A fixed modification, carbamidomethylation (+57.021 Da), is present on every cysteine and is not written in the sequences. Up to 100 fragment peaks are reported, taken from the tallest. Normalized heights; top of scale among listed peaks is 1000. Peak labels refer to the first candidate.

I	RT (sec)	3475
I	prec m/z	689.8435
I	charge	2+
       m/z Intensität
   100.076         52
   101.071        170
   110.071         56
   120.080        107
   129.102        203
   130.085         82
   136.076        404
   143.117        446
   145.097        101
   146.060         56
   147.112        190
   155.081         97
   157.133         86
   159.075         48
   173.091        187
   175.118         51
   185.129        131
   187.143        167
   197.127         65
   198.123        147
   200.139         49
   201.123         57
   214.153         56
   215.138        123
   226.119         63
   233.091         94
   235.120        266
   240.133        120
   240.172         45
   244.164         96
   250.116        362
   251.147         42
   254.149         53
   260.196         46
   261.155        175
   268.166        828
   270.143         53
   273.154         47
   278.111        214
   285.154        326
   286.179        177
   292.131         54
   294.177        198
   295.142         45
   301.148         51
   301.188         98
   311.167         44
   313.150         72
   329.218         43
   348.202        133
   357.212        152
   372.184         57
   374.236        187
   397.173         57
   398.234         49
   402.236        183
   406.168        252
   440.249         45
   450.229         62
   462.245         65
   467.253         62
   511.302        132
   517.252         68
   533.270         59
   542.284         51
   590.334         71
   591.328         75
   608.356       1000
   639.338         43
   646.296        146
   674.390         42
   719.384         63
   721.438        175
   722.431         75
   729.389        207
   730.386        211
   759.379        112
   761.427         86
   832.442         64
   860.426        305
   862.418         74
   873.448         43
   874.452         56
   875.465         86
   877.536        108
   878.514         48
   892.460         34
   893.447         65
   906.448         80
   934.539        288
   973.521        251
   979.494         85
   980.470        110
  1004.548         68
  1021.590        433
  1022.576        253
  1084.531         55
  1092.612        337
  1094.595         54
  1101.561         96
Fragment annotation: 101.071 = imm. Q, 129.102 = y1-H2O, 130.085 = y1-NH3, 136.076 = imm. Y, 147.112 = y1, 244.164 = y2, 250.116 = a2, 278.111 = b2, 301.188 = y3, 402.236 = y4, 406.168 = b3, 517.252 = y5, 542.284 = y10-H2O²⁺, 646.296 = y6, 759.379 = y7, 860.426 = y8, 862.418 = b7, 973.521 = y9, 1084.531 = y10-NH3, 1101.561 = y10
Proposed peptide: NYQITIEDTGPK
Probability correct: 99%
Modifications: none
Elemental formula: C60H95N15O22
Precursor mass error: -3.7 ppm
Share of listed intensity explained: 25%
Cleavages seen: 10 of 11
Organism: Saccharomyces cerevisiae
Observed mass: 1377.672 Da

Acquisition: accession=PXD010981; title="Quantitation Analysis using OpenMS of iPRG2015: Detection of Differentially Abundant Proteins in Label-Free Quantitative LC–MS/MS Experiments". Origin (species): Saccharomyces cerevisiae. The sample: strain: S288c (ATCC 204508); material: tryptic digest of whole cells with spiked-in protein digests; spike-in mixture: sample 1. Enzymatic digestion was performed using trypsin. Instrument: Q Exactive, HCD.